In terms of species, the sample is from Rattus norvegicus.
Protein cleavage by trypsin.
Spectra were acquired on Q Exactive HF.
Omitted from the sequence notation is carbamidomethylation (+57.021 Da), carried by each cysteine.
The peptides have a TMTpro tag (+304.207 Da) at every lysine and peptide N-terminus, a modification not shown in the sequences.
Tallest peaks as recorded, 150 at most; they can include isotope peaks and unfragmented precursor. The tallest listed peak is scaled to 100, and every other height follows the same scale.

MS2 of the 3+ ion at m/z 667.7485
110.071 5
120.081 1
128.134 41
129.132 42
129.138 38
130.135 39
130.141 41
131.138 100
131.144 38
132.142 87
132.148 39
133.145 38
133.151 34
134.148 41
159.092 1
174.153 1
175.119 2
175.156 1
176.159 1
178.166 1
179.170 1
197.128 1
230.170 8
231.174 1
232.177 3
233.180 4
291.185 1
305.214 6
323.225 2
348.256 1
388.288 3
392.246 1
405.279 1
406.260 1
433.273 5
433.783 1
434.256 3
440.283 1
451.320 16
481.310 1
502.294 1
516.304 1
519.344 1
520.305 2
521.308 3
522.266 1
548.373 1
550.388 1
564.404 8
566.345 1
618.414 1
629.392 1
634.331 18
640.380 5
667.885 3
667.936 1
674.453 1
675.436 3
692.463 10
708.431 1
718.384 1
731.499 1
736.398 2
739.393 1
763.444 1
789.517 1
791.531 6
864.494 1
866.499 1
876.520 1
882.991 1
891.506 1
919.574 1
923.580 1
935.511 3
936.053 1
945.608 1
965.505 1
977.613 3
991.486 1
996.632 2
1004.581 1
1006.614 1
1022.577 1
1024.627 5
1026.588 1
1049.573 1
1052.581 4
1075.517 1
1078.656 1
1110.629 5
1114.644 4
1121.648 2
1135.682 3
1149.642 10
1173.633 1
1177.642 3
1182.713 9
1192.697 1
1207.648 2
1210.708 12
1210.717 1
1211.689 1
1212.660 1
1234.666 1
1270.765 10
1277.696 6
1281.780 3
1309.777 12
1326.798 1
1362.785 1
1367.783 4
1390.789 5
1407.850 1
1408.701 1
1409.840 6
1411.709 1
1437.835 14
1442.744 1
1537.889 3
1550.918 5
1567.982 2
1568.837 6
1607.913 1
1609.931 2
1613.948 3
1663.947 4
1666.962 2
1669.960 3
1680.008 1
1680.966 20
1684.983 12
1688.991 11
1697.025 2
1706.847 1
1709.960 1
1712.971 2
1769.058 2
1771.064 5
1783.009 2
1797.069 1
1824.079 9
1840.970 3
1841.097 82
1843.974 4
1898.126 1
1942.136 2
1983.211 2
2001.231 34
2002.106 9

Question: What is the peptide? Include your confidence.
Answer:
1) EKGTWVQLK (secure, 99%)

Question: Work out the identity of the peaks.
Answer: reporter at 131.14 | reporter at 132.14 | reporter at 129.13 | reporter at 130.14 | reporter at 134.15 | reporter at 128.13 | reporter at 130.14 | reporter at 132.15 | reporter at 129.14 | reporter at 133.15 | reporter at 131.14 | reporter at 133.15 | precursor at 2001.23 | y1 at 451.32 | b7 at 1437.84 | b6 at 1309.78 | b5 at 1210.71 | y3 at 692.46 | a5 at 1182.71 | y2 at 564.40 | a7 at 1409.84 | tag ion at 305.21 | y4 at 791.53 | b4 at 1024.63 | b8 at 1550.92 | a6 at 1281.78 | b1 at 434.26 | y3-NH3 at 675.44 | y7 at 1135.68 | y5 at 977.61 | a4 at 996.63 | y8 at 1567.98 | b5-H2O at 1192.70 | b3 at 923.58 | y3-H2O at 674.45 | y6 at 1078.66 | b2++ at 433.78 | immonium W at 159.09 | a1 at 406.26 | b4-H2O at 1006.61

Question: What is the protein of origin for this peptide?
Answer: 60S ribosomal protein L21 (LOC134486654, D3Z9G3), residues 121 to 129; number of other genes with the same peptide: 11.

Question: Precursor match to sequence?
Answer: Taking 667.7486 as the calculated m/z, the error equals -0.2 ppm.